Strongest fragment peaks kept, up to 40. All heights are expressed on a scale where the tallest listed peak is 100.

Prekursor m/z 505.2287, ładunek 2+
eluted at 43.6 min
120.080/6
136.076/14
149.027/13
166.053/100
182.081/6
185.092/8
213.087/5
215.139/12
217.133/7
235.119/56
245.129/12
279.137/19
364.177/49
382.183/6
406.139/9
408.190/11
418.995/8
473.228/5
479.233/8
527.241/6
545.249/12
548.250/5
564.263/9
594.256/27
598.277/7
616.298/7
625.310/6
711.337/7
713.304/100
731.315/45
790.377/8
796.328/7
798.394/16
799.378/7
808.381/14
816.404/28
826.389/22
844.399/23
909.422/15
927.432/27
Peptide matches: {"HPFYADLM(ox)": "near certain, 99%"}
Calculated mass: 1008.4375 Da
Mass error: +5.3 ppm
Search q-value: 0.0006
Source protein: GTP-binding protein 4 (GTPBP4, Q9BZE4)
Position in protein: 76-83
Organism: Homo sapiens
Ions assigned: y1 = 166.05; b6-H2O = 713.30; b2 = 235.12; b3-H2O = 364.18; b6 = 731.32; a7 = 816.40; internal-PFYAD = 594.26; b7 = 844.40; b7-H2O = 826.39; y2 = 279.14; imm Y = 136.08; internal-PF = 245.13; y2-CH4SO = 215.14; b4 = 545.25; internal-PFY = 408.19; y5-CH4SO = 564.26; internal-PFYA = 479.23; internal-PF-CO = 217.13; b5-H2O = 598.28; y6-CH4SO = 711.34; b3 = 382.18; imm F = 120.08; b4-H2O = 527.24; parent-CH4SO^2 = 473.23

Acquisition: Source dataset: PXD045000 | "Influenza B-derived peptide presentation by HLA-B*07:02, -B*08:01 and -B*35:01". Sample from Homo sapiens. Sample details: strain: C1R.B*35:01; material: B-lymphoblastoid cells; genotype: transfected with HLA-B*35:01; treatment: uninfected; extract: HLA class I peptides immunopurified with W6/32 antibody; fraction: pool 5. Protease treatment was omitted before the peptides were measured. The mass spectrometer used for acquisition was Q Exactive.